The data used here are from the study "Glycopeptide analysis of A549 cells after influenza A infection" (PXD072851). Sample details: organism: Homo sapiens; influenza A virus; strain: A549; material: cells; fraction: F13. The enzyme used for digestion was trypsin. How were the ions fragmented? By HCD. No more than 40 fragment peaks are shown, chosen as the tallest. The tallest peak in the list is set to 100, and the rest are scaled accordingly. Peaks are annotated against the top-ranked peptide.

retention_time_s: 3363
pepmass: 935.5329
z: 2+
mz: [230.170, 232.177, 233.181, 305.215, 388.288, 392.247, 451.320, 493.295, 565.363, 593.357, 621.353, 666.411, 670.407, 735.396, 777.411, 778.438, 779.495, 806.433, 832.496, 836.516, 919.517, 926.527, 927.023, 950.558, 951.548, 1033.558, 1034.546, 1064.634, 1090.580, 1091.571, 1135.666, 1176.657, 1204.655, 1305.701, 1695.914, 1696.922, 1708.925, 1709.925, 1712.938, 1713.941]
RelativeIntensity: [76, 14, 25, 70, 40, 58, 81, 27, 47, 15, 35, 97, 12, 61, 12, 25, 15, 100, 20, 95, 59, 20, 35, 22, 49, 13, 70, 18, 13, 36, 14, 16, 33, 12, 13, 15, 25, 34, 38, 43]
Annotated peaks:
- intact tag, 305.215
- b1+, 392.247
- y1+, 451.320
- b2+, 493.295
- y2+, 565.363
- a3+, 593.357
- b3+, 621.353
- y3+, 666.411
- b4+, 735.396
- a5+, 778.438
- y4+, 779.495
- b5+, 806.433
- y5+, 836.516
- b6+, 919.517
- precursor-H2O++, 926.527
- precursor-NH3++, 927.023
- y6+, 951.548
- b7+, 1034.546
- y7+, 1064.634
- b8+, 1091.571
- y8+, 1135.666
- a9+, 1176.657
- b9+, 1204.655
- b10+, 1305.701
Best match: (tmtpro)-STQNAIDGITNK(tmtpro) (confidence 50%) / (tmtpro)-STQNALDGITNK(tmtpro) (confidence 45%)
Mass alone cannot separate the I and L versions.
Precursor neutral mass: 1869.051 Da